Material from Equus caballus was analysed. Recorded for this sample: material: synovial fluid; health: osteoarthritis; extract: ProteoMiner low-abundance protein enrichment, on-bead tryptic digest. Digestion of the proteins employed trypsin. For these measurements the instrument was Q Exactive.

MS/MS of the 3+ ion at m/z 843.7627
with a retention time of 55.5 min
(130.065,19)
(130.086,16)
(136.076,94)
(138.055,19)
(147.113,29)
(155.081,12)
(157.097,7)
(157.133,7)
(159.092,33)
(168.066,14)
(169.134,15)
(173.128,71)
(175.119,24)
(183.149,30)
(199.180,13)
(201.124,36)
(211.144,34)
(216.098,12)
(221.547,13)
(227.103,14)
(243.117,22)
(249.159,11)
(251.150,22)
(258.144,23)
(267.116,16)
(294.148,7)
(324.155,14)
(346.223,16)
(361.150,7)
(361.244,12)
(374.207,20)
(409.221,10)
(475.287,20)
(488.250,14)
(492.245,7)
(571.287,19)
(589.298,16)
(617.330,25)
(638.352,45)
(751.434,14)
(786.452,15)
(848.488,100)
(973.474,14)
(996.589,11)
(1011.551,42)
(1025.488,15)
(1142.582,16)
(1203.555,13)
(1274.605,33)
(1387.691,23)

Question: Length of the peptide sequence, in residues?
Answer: Its length is 22 residues.

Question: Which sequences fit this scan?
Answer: SLGLYHSTNTEALMYPLYNTLK [99%]

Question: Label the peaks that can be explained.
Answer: 848.488 [y7], 136.076 [immonium Y], 173.128 [a2], 638.352 [y5], 1011.551 [y8], 201.124 [b2], 211.144 [PL internal], 1274.605 [b12], 183.149 [PL-CO internal], 147.113 [y1], 1387.691 [b13], 258.144 [b3], 475.287 [y4], 374.207 [YPL internal], 1142.582 [y9], 589.298 [PLYNT internal], 130.086 [y1-NH3], 973.474 [b9], 751.434 [y6], 488.250 [PLYN internal], 1203.555 [b11], 216.098 [TN internal], 361.244 [y3], 492.245 [LYNT internal]

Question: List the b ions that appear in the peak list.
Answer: b2, b3, b9, b11, b12 and b13.

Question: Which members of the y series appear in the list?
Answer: y1, y3, y4, y5, y6, y7, y8 and y9.